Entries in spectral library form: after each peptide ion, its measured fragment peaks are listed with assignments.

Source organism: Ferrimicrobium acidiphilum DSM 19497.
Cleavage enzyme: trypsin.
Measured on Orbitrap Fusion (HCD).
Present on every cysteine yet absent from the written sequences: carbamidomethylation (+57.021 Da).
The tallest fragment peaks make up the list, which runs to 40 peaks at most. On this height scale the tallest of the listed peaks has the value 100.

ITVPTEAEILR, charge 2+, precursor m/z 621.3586
112.050[1]
157.133[11]
171.113[1] = internal PT-CO
173.379[1]
175.119[1] = y1
185.128[8]
187.144[5] = a2
197.128[19] = b2-H2O
199.108[2] = internal PT
215.139[10] = b2
251.175[3]
294.145[2]
296.197[16] = b3-H2O
407.222[1]
455.750[1] = y8-H2O++
464.759[50] = y8++
464.835[2]
514.294[14] = y9++
520.275[4]
601.365[5] = y5
694.370[1]
730.412[7] = y6
831.461[7] = y7
832.452[3]
841.439[2] = b8
910.497[1] = y8-H2O
926.460[25]
928.511[100] = y8
1027.580[13] = y9
1039.541[30]
1057.553[3]
1128.629[5] = y10
Probability correct: 99%

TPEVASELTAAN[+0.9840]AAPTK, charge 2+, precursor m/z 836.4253
171.113[9] = a2
199.108[22] = b2
227.103[16] = internal PE
310.141[8] = b3-H2O
326.172[15] = internal PEV
328.151[52] = b3
345.214[48] = y3
397.210[11] = internal PEVA
399.225[21] = y4-NH3
409.210[8] = b4-H2O
416.252[24] = y4
427.220[37] = b4
480.247[12] = b5-H2O
487.289[41] = y5
498.257[26] = b5
567.280[7] = b6-H2O
585.291[8] = b6
602.317[42] = y6
673.354[27] = y7
696.321[15] = b7-H2O
714.333[15] = b7
726.369[5]
744.390[27] = y8
785.904[13] = y16++
809.404[9] = b8-H2O
827.423[27] = b8
830.391[5]
845.440[56] = y9
910.456[6] = b9-H2O
958.524[49] = y10
981.492[6] = b10-H2O
1070.547[6] = b11
1087.568[28] = y11
1156.591[6] = y12-H2O
1174.598[82] = y12
1227.622[8] = y13-H2O
1245.637[100] = y13
1327.652[5] = b14
1344.705[33] = y14
1473.746[17] = y15
Probability correct: 99%

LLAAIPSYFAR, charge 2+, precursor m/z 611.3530
175.119[2] = y1
199.180[16] = a2
211.144[1] = internal IP
227.175[15] = b2
253.191[2]
256.165[9] = internal LAA
298.212[16] = b3
324.229[2]
341.254[8] = a4
369.250[22] = b4
370.689[5] = y6++
384.434[1]
393.219[1] = y3
411.294[1]
431.483[1]
437.312[2]
446.235[1]
454.338[3] = a5
482.333[2] = b5
643.319[2] = y5
722.371[1]
723.351[2] = y6-NH3
740.374[100] = y6
853.458[12] = y7
924.493[15] = y8
995.533[42] = y9
1108.629[2]
Probability correct: 99%

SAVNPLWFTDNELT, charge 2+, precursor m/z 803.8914
153.068[15]
159.076[42] = b2
159.091[18] = imm. W
173.405[100]
176.530[15]
211.144[22] = internal PL
214.118[39] = internal VN
233.150[31] = y2
244.092[24] = internal NE
258.146[50] = b3
308.162[17]
325.190[25] = internal NPL
331.126[25] = internal TDN
359.120[27] = internal DNE
372.189[29] = b4
375.144[18]
397.225[36] = internal PLW
460.168[46] = internal TDNE
469.243[25] = b5
565.304[36] = b6-NH3
573.251[47] = y5-H2O
582.329[42] = b6
589.229[19]
607.237[62]
703.299[27]
740.405[21]
750.384[23]
751.380[53] = b7-NH3
760.373[23] = internal PLWFTD
768.409[96] = b7
793.319[40]
821.361[22] = y7-H2O
822.348[24] = y7-NH3
839.381[28] = y7
915.460[51]
1003.459[75]
1117.505[37]
1245.598[21] = b11
1374.646[86] = b12
1614.542[22]
Probability correct: 99%

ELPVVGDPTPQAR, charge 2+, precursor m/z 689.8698
169.134[23] = internal PV-CO
169.150[1]
175.119[2] = y1
197.129[30] = internal PV
215.139[11] = a2
243.134[5] = b2
268.202[3]
272.126[1] = internal VGD
296.197[14] = internal PVV
322.177[6] = b3-H2O
335.189[1] = y6++
340.187[5] = b3
353.218[3] = internal PVVG
369.174[1] = internal VGDP
393.251[6]
421.245[9] = b4-H2O
422.241[2]
425.239[4]
439.255[4] = b4
454.239[1] = y4-NH3
468.246[22] = internal PVVGD
470.747[3] = y9++
471.267[7] = y4
492.319[1]
510.329[2] = a5
520.307[2]
538.326[3] = b5
559.803[1] = y11-H2O++
568.808[56] = y11++
572.320[1] = y5
625.346[3] = y12++
651.356[2] = y6-H2O
652.347[1] = y6-NH3
666.351[2]
669.369[100] = y6
784.396[11] = y7
841.417[67] = y8
940.485[63] = y9
1039.552[11] = y10
1136.606[22] = y11
Probability correct: 99%